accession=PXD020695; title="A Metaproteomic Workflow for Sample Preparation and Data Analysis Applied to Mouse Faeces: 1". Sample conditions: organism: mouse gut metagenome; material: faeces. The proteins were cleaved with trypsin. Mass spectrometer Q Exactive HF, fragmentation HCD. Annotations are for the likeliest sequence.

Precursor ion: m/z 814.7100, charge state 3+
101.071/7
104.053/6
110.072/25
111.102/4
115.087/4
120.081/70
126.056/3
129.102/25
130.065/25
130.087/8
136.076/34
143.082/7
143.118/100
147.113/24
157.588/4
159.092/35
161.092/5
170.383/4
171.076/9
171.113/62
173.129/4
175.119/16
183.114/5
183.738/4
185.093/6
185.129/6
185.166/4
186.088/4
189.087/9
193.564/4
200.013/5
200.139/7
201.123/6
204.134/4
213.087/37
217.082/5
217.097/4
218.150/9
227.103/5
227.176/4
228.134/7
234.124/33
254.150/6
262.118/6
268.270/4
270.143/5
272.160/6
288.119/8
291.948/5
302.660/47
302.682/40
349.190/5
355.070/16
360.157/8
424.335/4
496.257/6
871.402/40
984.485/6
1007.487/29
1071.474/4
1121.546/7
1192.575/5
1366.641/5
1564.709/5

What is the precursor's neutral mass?
2441.108 Da, i.e. (m/z − 1.00728) × 3.

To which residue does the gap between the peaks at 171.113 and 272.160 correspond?
The match is threonine (T): gap 101.047, residue mass 101.048.

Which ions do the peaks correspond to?
147.113 [y1 +K], 218.150 [y2 +A], 349.190 [y3 +M], 496.257 [y4 +F], 871.402 [y7 +PYD], 984.485 [y8 +L], 1121.546 [y9 +H], 1192.575 [y10 +A], 1564.709 [y13 +ADW], 171.113 [b2 +AV], 272.160 [b3 +T], 129.102 [y1-H2O], 130.087 [y1-NH3], 200.139 [y2-H2O], 201.123 [y2-NH3], 254.150 [b3-H2O], 143.118 [a2], 161.092 [int. TS-CO], 171.076 [int. TS-H2O], 189.087 [int. TS], 217.082 [int. TD], 288.119 [int. TDA], 104.053 [M immonium], 110.072 [H immonium], 120.081 [F immonium], 136.076 [Y immonium], 159.092 [W immonium]

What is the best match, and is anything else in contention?
AVTSTDAMTADWAHLPYDFMAK (99%)

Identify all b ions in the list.
b2 and b3.